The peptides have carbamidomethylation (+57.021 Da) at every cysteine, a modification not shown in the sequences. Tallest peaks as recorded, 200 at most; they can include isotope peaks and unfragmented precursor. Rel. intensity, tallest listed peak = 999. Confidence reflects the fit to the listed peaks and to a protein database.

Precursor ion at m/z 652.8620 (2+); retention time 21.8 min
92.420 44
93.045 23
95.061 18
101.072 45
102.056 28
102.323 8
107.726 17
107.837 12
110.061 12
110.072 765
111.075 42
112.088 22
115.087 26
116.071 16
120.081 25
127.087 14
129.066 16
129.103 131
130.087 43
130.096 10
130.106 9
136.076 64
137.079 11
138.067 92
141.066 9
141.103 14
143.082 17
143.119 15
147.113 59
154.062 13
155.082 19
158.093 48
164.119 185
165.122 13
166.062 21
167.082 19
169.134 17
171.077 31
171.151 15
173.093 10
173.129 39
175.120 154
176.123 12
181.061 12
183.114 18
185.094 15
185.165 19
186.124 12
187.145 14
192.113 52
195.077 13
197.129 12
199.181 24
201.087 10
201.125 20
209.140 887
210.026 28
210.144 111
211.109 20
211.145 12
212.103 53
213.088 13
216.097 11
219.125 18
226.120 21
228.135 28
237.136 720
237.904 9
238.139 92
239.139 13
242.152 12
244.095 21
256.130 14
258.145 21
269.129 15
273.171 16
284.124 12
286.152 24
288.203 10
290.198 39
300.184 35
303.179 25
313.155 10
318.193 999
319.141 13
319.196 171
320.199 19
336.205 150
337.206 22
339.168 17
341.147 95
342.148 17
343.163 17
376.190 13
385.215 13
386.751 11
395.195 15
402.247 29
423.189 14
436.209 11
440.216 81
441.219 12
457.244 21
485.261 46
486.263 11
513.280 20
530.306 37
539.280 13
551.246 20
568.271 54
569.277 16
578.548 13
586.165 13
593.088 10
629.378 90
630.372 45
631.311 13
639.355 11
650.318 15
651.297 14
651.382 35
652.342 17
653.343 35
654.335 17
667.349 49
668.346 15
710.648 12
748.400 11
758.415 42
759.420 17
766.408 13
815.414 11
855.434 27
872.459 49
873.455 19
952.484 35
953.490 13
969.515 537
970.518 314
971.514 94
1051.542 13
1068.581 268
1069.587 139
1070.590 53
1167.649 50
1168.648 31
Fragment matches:
318.193: b3-H2O
209.140: a2
110.072: Imm-H
237.136: b2
969.515: y8
970.518: y8 13C
1068.581: y9
319.196: b3-H2O 13C
175.120: y1
336.205: b3
1069.587: y9 13C
210.144: a2 13C
341.147: int. PNE
971.514: y8 13C2
238.139: b2 13C
629.378: y5
440.216: int. VPNE
568.271: int. PNEVQ
1070.590: y9 13C2
212.103: int. PN
1167.649: y10
872.459: y7
158.093: y1-NH3
485.261: y8++
101.072: Imm-Q
758.415: y6
111.075: Imm-H 13C
530.306: y4
952.484: y8-NH3
1168.648: y10 13C
402.247: y3
228.135: int. VQ
102.056: Imm-E
855.434: y7-NH3
303.179: y2
286.152: y2-NH3
337.206: b3 13C
112.088: Imm-R-NH3
244.095: int. NE
513.280: y4-NH3
320.199: b3-H2O 13C2
219.125: b2-H2O
342.148: int. PNE 13C
169.134: int. VP-CO
759.420: y6 13C
343.163: int. NEV
569.277: int. PNEVQ 13C
953.490: y8-NH3 13C
239.139: b2 13C2
211.145: a2 13C2
176.123: y1 13C
441.219: int. VPNE 13C
197.129: int. VP
216.097: int. NE-CO
Proposed sequence: HVVPNEVQVQR
Probability: 0.99
Modifications: none; Precursor mass error: +7.5 ppm; Intensity explained: 76%; Bond coverage: 10 of 10; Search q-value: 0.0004; Source protein: Gelsolin (GSN, H0VC89); Protein positions: 171-181; Protein's organism: Cavia porcellus; Observed mass: 1303.709 Da; Order taken from the database: none

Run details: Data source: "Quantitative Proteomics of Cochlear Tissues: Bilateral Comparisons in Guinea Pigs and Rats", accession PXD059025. The study covers Rattus norvegicus and Cavia porcellus. Conditions of this sample: run type: fraction series; material: cochlea (whole tissue); health: healthy; extract: SDS-PAGE in-gel trypsin digest; fraction: gel slice 3. Digestion protease: trypsin. Instrument: Q Exactive; fragmentation: HCD.